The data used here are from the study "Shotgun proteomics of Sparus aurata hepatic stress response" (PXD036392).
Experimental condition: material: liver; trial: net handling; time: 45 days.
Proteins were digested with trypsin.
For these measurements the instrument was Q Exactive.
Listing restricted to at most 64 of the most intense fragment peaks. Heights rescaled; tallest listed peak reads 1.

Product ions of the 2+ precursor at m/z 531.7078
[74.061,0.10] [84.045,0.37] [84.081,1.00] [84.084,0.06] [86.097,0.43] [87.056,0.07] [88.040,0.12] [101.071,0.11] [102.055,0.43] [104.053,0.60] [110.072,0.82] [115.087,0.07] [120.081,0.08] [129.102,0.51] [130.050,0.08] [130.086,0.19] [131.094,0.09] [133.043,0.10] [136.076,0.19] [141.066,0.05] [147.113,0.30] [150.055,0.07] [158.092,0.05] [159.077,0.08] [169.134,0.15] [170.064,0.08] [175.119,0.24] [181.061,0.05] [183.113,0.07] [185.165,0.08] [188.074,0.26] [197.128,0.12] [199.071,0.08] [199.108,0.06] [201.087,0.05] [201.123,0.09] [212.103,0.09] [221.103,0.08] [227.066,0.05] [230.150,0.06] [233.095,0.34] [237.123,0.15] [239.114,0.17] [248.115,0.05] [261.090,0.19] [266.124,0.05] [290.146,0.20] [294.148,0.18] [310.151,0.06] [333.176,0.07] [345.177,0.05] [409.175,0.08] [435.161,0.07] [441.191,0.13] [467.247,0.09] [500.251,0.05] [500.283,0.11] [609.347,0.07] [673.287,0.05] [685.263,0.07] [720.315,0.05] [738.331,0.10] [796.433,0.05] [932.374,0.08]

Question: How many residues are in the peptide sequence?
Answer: Residues: 8.

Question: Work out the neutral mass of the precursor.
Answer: By the relation M = (m/z − 1.00728) × 2, M is 1061.401 Da.

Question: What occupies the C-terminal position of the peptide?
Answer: Lysine (K)

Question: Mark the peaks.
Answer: 147.113 (y(1) +K), 294.148 (y(2) +M[Oxidation]), 409.175 (y(3) +D), 673.287 (y(5) +TY), 261.090 (b(2) +ME), 129.102 (y(1)-H2O), 130.086 (y(1)-NH3), 230.150 (y(2)-CH4SO), 345.177 (y(3)-CH4SO), 738.331 (y(6)-CH4SO), 233.095 (a(2)), 74.061 (T immonium), 84.045 (E-H2O immonium), 84.081 (K-NH3 immonium), 88.040 (D immonium), 102.055 (E immonium), 104.053 (M immonium), 136.076 (Y immonium)

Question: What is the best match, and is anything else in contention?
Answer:
  MEETYDM[Oxidation]K (98%)

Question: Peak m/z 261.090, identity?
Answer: The peak at m/z 261.090 comes from b(2), that is, the first 2 residues (ME), charge 1+.

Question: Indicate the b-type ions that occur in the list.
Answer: b2.

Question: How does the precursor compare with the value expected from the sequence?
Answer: theoretical_mz=531.7096; error=-3.3 ppm.

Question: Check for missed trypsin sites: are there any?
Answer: No site was missed.